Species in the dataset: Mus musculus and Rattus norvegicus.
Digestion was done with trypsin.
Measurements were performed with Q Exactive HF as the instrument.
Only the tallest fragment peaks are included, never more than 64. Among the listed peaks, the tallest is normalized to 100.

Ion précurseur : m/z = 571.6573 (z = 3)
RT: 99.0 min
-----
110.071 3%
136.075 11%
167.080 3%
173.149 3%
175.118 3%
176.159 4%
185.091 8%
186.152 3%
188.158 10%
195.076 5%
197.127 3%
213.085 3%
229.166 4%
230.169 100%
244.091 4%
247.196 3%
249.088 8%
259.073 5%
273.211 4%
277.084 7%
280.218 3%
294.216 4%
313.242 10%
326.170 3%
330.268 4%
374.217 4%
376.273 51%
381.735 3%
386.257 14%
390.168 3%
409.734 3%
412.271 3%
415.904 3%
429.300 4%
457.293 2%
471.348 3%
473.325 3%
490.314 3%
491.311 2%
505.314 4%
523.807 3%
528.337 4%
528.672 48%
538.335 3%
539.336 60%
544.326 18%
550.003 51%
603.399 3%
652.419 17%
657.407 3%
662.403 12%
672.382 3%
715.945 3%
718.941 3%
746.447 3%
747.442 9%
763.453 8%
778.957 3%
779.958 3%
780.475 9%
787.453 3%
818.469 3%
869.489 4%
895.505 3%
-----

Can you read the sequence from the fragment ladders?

The precursor's neutral mass is 1711.950 Da, given m/z 571.6573 and charge 3+.

y ladder, read from the C-terminal end, beginning with water plus a proton (19.018):
y1 376.273: +357.255 = K(+229.16)
y2 539.336: +163.063 = Y
y3 652.419: +113.083 = L/I
y4 780.475: +128.056 = Q
y5 895.505: +115.030 = D
Last y -> MH+ (whole peptide): 817.45 = a gap, left open

Beginning at a proton (1.007), read the b ions from the N-terminus:
b2 277.084: +276.077 = a gap consistent with E + M(+15.99)
b3 390.168: +113.084 = L/I
b5 818.469: +428.301 = a gap consistent with A + K(+229.16)

That gives [276.077 Da]L[428.301 Da]DQLYK[TMT6plex]; these steps do not settle the rest. Each L may be isoleucine.

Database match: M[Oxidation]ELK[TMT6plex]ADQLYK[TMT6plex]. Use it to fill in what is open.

- M[Oxidation]E: calculated 276.078, observed 276.077
- K[TMT6plex]A: calculated 428.295, observed 428.301
The whole peptide comes to 1711.958 Da, against 1711.950 measured.

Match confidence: firm
Marked peaks: 230.17 tag ion | 539.34 y2 | 376.27 y1 | 544.33 internal-K[TMT6plex]AD | 652.42 y3 | 662.40 y7²⁺ | 136.08 imm. Y | 780.48 y4 | 249.09 a2 | 763.45 y4-NH3 | 277.08 b2 | 259.07 b2-H2O | 869.49 b6-CH4SO | 374.22 b4²⁺ | 718.94 y8²⁺ | 818.47 b5 | 409.73 b5²⁺ | 390.17 b3 | 657.41 internal-LK[TMT6plex]AD | 326.17 b3-CH4SO | 895.51 y5 | 672.38 internal-K[TMT6plex]ADQ | 213.09 b2-CH4SO